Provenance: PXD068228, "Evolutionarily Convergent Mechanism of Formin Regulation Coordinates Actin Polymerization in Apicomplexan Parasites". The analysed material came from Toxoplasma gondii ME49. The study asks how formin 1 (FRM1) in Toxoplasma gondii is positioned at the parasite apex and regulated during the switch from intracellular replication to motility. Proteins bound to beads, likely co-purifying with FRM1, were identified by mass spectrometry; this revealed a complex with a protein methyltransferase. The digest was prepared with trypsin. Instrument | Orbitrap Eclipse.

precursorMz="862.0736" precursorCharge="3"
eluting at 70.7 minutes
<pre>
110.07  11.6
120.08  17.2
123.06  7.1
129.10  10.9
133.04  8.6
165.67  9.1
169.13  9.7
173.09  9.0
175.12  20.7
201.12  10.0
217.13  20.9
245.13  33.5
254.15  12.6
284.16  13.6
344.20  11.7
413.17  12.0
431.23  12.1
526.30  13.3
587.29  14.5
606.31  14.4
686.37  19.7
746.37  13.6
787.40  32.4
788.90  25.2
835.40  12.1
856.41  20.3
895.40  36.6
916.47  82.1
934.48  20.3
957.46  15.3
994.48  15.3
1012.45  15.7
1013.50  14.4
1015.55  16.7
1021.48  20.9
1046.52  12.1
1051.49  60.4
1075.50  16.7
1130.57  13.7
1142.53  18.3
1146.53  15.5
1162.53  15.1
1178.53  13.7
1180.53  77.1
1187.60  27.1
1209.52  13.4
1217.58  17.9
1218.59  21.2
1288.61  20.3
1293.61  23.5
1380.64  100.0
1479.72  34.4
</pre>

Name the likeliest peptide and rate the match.
RSQSQVTFC(+57.02)DSTGDVGLEEELAR
Confidence: 0.99

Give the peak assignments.
- 175.12: y1
- 746.37: y6
- 916.47: y8
- 1015.55: y9
- 1130.57: y10
- 1187.60: y11
- 587.29: b5
- 686.37: b6
- 787.40: b7
- 934.48: b8
- 1209.52: b10
- 1162.53: y21-NH3(2+)
- 120.08: immonium F
- 133.04: immonium C(cam)
Probably mixed in: FPVSIEGVC(+57.02)ESGSTVR, charge 2, m/z 862.42; its peaks: b2 245.13, b3 344.20, y8 895.40, y10 1051.49, y11 1180.53, y12 1293.61, y13 1380.64, y14 1479.72